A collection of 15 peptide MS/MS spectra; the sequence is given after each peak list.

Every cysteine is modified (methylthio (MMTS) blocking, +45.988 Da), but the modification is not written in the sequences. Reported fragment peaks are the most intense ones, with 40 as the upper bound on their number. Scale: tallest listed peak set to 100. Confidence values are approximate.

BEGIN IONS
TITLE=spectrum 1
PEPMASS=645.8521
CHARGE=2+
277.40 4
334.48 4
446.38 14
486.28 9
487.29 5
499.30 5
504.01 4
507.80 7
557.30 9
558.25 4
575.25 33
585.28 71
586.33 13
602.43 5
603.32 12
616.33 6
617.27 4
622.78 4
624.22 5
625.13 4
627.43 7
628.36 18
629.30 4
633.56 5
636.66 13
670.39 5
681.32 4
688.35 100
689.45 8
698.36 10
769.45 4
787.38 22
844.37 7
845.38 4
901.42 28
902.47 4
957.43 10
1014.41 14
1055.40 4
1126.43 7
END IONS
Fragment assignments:
y4 446.38
y5 +E 575.25
y6 +L 688.35
y7 +V 787.38
y8 +N 901.42
y9 +L 1014.41
y9++ 507.80
b5 603.32
b7 +LE 845.38
y5-H2O 557.30
y6-H2O 670.39
y7-H2O 769.45
b4-H2O 486.28
b5-H2O 585.28
b6-H2O 698.36
b9-H2O 1055.40
b10-H2O 1126.43
prec-H2O++ 636.66
b5-H2O iso1 586.33
y6 iso1 689.45
y8 iso1 902.47
Rank 1: EFLNVLEDLAK 0.99

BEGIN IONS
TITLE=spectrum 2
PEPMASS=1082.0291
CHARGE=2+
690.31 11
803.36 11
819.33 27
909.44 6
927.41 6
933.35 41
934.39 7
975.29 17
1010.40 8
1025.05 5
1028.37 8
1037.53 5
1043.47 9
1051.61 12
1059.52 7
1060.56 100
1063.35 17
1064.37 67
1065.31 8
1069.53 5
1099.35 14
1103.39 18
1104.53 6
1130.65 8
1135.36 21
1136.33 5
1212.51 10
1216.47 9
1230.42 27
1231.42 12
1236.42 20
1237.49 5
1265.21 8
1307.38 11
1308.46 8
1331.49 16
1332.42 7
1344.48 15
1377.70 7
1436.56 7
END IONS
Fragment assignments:
y7 819.33
y8 +N 933.35
y9 +M 1064.37
y10 +A 1135.36
y11 +T 1236.42
y12 +A 1307.38
y13 +E 1436.56
b9 927.41
b10 +T 1028.37
b11 +A 1099.35
b12 +M 1230.42
b13 +N 1344.48
y19-H2O++ 1037.53
b9-H2O 909.44
b10-H2O 1010.40
b12-H2O 1212.51
y8 iso1 934.39
y9 iso1 1065.31
y10 iso1 1136.33
b12 iso1 1231.42
y11 iso1 1237.49
y12 iso1 1308.46
Rank 1: ALTEAIQEATAMNPDMTVEK 0.90

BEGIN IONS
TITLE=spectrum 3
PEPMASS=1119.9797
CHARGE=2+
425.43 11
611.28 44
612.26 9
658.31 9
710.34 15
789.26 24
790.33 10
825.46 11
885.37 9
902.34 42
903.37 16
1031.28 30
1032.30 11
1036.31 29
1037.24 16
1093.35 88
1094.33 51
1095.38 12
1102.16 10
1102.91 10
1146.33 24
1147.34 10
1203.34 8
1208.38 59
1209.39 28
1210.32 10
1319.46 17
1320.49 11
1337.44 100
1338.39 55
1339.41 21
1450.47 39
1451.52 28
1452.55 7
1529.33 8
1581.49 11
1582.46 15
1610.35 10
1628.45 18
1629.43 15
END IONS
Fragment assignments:
y5 611.28
y6 +V 710.34
y9 +PND 1036.31
y10 +G 1093.35
y11 +D 1208.38
y12 +E 1337.44
y13 +I 1450.47
y14 +M 1581.49
b6 658.31
b7 +M 789.26
b8 +I 902.34
b9 +E 1031.28
b10 +D 1146.33
b11 +G 1203.34
b14 +PND 1529.33
b15 +V 1628.45
y12-H2O 1319.46
b8-NH3 885.37
y5 iso1 612.26
b7 iso1 790.33
b8 iso1 903.37
b9 iso1 1032.30
y9 iso1 1037.24
y10 iso1 1094.33
b10 iso1 1147.34
y11 iso1 1209.39
y12-H2O iso1 1320.49
y12 iso1 1338.39
y13 iso1 1451.52
b15 iso1 1629.43
Rank 1: AEAEEQMIEDGPNDVGEMFK 0.99

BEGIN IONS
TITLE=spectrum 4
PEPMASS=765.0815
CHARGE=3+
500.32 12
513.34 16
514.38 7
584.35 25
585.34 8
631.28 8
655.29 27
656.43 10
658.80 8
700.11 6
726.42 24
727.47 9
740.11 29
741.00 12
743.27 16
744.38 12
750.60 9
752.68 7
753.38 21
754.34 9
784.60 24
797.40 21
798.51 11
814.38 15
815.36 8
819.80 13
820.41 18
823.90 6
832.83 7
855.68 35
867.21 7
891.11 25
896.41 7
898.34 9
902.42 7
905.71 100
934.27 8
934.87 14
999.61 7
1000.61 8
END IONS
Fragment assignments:
y5 513.34
y6 +A 584.35
y7 +A 655.29
y8 +A 726.42
y9 +A 797.40
b8 743.27
b9 +A 814.38
b16++ 784.60
b17++ +A 819.80
b18++ +A 855.68
b19++ +A 891.11
y5 iso1 514.38
y6 iso1 585.34
y8 iso1 727.47
y9 iso1 798.51
b9 iso1 815.36
Rank 1: VAAPVAYAAPAYSTYAAAAPVVAK 0.90

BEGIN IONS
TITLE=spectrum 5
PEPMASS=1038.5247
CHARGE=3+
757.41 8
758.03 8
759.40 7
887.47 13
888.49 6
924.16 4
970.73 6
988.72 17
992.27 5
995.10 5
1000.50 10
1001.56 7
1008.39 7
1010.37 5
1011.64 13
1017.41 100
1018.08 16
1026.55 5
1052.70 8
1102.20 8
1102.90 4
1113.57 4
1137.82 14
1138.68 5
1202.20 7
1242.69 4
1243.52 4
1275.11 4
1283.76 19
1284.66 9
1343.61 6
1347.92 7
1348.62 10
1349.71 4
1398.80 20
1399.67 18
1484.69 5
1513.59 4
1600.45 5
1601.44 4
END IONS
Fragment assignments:
y6 759.40
y7 +K 887.47
y8 +I 1000.50
y9 +L 1113.57
y10 +E 1242.69
y11 +T 1343.61
y13++ +GI 757.41
y16++ +MSD 924.16
y17++ +E 988.72
y18++ +K 1052.70
y19++ +V 1102.20
y20++ +A 1137.82
y21++ +E 1202.20
y22++ +Y 1283.76
y23++ +E 1348.62
y24++ +T 1398.80
b9 1010.37
b14 1600.45
y7 iso1 888.49
y8 iso1 1001.56
y10 iso1 1243.52
b14 iso1 1601.44
Rank 1: M(ox)GLTEYEAVKEMSDGITELIKIEQELK 0.99

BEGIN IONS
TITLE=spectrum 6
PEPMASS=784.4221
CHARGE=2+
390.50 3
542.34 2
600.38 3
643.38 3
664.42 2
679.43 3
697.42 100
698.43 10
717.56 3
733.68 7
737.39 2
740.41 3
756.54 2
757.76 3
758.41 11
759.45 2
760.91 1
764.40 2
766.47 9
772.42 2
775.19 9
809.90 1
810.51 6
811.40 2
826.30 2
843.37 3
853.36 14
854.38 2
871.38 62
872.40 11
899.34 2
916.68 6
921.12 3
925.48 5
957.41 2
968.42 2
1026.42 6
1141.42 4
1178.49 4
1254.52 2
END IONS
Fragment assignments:
y6 600.38
y7 +P 697.42
y8 +I 810.51
y9 +D 925.48
b5 542.34
b6 +T 643.38
b7 +D 758.41
b8 +I 871.38
y7-H2O 679.43
b7-H2O 740.41
b8-H2O 853.36
prec-H2O++ 775.19
y7 iso1 698.43
b7 iso1 759.45
y8 iso1 811.40
b8-H2O iso1 854.38
b8 iso1 872.40
Rank 1: ALELDTDIPPLGGTR 0.99

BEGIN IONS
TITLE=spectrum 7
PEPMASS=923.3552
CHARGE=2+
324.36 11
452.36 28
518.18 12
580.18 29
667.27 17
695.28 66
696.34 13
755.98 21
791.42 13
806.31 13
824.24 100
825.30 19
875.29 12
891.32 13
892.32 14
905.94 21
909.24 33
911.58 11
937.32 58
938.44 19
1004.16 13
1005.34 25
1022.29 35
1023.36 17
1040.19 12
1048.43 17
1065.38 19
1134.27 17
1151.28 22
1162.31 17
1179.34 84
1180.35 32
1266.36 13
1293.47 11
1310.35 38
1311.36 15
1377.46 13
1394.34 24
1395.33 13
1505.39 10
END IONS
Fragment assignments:
y5 580.18
y6 +D 695.28
y7 +E 824.24
y8 +I 937.32
y9 +Q 1065.38
y10 +N 1179.34
y11 +M 1310.35
y13++ +SL 755.98
y14++ +A 791.42
b6 667.27
b8 +NQ 909.24
b9 +I 1022.29
b10 +E 1151.28
b11 +D 1266.36
b12 +Q 1394.34
y7-H2O 806.31
y9-NH3 1048.43
y10-NH3 1162.31
y11-NH3 1293.47
b5-H2O 518.18
b8-H2O 891.32
b8-NH3 892.32
b9-NH3 1005.34
b10-NH3 1134.27
b12-NH3 1377.46
b14-NH3 1505.39
y6 iso1 696.34
y7 iso1 825.30
y8 iso1 938.44
b9 iso1 1023.36
y10 iso1 1180.35
y11 iso1 1311.36
b12 iso1 1395.33
Rank 1: DCASLMNQIEDQGACR 0.99

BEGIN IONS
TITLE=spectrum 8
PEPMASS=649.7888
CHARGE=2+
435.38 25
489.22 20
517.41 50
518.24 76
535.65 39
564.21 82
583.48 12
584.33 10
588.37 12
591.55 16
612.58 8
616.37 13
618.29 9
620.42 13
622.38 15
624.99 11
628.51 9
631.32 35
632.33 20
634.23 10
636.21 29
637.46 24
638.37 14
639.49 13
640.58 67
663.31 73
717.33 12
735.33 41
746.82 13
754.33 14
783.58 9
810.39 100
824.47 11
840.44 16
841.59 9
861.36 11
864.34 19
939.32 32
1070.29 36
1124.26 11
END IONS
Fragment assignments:
y4 564.21
y5 +V 663.31
y6 +F 810.39
y7 +E 939.32
y8 +M 1070.29
y8++ 535.65
b4 489.22
b5 +F 636.21
b6 +V 735.33
b7 +E 864.34
b5-H2O 618.29
b6-H2O 717.33
prec-H2O++ 640.58
Rank 1: LDMEFVEMER 0.99

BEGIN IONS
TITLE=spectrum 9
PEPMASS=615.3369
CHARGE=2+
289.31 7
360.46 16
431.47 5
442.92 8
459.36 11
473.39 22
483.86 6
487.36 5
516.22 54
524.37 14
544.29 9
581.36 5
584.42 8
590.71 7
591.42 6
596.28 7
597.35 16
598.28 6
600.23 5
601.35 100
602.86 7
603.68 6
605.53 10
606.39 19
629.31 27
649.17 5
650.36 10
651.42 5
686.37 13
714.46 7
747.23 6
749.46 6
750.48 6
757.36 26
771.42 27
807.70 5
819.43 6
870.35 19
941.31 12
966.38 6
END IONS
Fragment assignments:
y4 473.39
y5 +A 544.29
y6 +G 601.35
y7 +I 714.46
y8 +G 771.42
y9++ +L 442.92
y10++ +Y 524.37
b4 459.36
b5 +G 516.22
b6 +I 629.31
b7 +G 686.37
b8 +A 757.36
b9 +L 870.35
prec-H2O++ 606.39
Rank 1: (pyro)-QAYLGIGALANR 0.99

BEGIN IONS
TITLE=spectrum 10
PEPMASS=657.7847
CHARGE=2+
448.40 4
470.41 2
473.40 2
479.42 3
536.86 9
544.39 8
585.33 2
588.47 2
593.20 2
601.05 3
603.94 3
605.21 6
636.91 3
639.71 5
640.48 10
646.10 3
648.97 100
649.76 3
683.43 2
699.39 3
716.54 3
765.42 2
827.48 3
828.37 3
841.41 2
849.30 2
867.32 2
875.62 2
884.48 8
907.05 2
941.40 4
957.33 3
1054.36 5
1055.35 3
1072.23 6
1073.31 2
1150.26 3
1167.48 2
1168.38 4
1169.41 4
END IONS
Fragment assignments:
y4 585.33
y5 +N 699.39
y7 +EE 957.33
y8++ +D 536.86
b7 867.32
y8-H2O 1054.36
y9-H2O 1167.48
b7-H2O 849.30
b9-H2O 1150.26
prec-H2O++ 648.97
Rank 1: EIDEENHWDK 0.99

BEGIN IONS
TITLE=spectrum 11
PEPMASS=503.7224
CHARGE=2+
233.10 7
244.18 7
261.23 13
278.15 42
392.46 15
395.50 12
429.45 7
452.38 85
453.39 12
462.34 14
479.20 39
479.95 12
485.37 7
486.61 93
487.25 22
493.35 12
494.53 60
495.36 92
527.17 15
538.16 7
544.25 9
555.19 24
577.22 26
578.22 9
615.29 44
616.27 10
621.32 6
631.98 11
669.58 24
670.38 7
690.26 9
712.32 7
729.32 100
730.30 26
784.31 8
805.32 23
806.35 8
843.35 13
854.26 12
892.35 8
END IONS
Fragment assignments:
y4 452.38
y5 +Y 615.29
y6 +N 729.32
y7 +N 843.35
b2 +YN 278.15
b4 +NY 555.19
y6-NH3 712.32
b2-NH3 261.23
b4-NH3 538.16
prec-H2O++ 494.53
y4 iso1 453.39
y5 iso1 616.27
y6 iso1 730.30
Rank 1: YNNYGGYR 0.99

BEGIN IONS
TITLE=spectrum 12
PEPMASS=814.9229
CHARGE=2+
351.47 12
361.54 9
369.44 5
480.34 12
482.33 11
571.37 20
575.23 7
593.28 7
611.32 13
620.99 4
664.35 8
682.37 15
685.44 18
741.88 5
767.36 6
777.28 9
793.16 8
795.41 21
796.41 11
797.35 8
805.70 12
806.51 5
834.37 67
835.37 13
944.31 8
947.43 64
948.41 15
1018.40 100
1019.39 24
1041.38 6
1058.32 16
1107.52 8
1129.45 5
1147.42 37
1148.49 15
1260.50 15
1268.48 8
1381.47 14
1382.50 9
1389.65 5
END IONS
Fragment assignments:
y5 571.37
y6 +N 685.44
y7 +C 834.37
y8 +L 947.43
y9 +A 1018.40
y10 +E 1147.42
y11 +L 1260.50
y12 +E 1389.65
b4 482.33
b5 +E 611.32
b6 +A 682.37
b7 +L 795.41
b8 +C 944.31
b9 +N 1058.32
b11 +PI 1268.48
b12 +I 1381.47
b13++ +T 741.88
y10-H2O 1129.45
b5-H2O 593.28
b6-H2O 664.35
b7-H2O 777.28
b9-NH3 1041.38
a7 767.36
prec-H2O++ 805.70
b7 iso1 796.41
y7 iso1 835.37
y8 iso1 948.41
y9 iso1 1019.39
y10 iso1 1148.49
b12 iso1 1382.50
Rank 1: (pyro)-QKELEALCNPIITK 0.99

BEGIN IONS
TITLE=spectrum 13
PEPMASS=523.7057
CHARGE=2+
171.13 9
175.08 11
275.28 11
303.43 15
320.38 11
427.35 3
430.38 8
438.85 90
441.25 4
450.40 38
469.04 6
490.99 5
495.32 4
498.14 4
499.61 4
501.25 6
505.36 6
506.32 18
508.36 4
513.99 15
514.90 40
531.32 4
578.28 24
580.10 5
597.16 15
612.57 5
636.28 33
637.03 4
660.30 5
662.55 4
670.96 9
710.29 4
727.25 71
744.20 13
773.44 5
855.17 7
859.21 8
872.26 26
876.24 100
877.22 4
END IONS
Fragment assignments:
y1 +R 175.08
y3 +FQ 450.40
y4 +Q 578.28
y5 +C 727.25
y6 +C 876.24
y6++ 438.85
y7++ +L 495.32
b2 +GL 171.13
b4 +CC 469.04
b5 +Q 597.16
b6 +F 744.20
b7 +Q 872.26
y5-NH3 710.29
y6-NH3 859.21
b5-NH3 580.10
b7-NH3 855.17
prec-H2O++ 514.90
y6 iso1 877.22
Rank 1: GLCCQFQR 0.99

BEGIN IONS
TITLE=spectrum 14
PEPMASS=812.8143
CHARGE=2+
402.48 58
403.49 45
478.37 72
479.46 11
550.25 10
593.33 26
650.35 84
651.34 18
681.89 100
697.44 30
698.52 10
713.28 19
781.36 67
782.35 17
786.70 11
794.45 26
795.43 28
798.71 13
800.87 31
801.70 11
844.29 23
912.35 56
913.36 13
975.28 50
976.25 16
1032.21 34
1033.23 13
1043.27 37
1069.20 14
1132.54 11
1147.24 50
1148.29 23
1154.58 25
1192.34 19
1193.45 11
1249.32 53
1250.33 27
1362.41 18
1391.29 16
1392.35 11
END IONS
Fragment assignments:
y4 478.37
y5 +D 593.33
y6 +G 650.35
y7 +M 781.36
y8 +M 912.35
y9 +M 1043.27
y10 +C 1192.34
y11 +G 1249.32
y12 +I 1362.41
y12++ 681.89
b6 713.28
b7 +M 844.29
b8 +M 975.28
b9 +G 1032.21
b10 +D 1147.24
b12 +PF 1391.29
y4 iso1 479.46
y6 iso1 651.34
y7 iso1 782.35
y8 iso1 913.36
b8 iso1 976.25
b9 iso1 1033.23
b10 iso1 1148.29
y10 iso1 1193.45
y11 iso1 1250.33
b12 iso1 1392.35
Rank 1: CIIGCMMMGDPFSK 0.99

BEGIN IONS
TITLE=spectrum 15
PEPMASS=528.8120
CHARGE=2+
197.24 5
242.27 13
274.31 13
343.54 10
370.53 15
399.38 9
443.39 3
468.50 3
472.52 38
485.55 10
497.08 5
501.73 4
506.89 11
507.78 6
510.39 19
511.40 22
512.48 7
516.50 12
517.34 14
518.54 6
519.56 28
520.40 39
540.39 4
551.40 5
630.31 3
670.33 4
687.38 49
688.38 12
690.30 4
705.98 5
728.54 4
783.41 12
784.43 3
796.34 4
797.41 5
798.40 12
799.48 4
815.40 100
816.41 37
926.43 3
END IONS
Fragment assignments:
y2 +VR 274.31
y4 +NE 517.34
y5 +I 630.31
y6 +G 687.38
y7 +Q 815.40
y8++ +K 472.52
b2 +IK 242.27
b3 +Q 370.53
b5 +GI 540.39
b7 +NE 783.41
y6-NH3 670.33
y7-H2O 797.41
y7-NH3 798.40
y8-NH3 926.43
y7-H2O++ or a4 399.38
y6 iso1 688.38
b7 iso1 784.43
y7-NH3 iso1 799.48
y7 iso1 816.41
Rank 1: IKQGINEVR 0.99

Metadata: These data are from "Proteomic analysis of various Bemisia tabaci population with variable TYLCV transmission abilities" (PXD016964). The sample was taken from Bemisia tabaci. The sample: material: whole adult insects; medium: cotton seedlings. The digest was prepared with trypsin. Acquisition was done on LTQ Orbitrap Velos. Expect fragment mass errors of up to 0.5 m/z.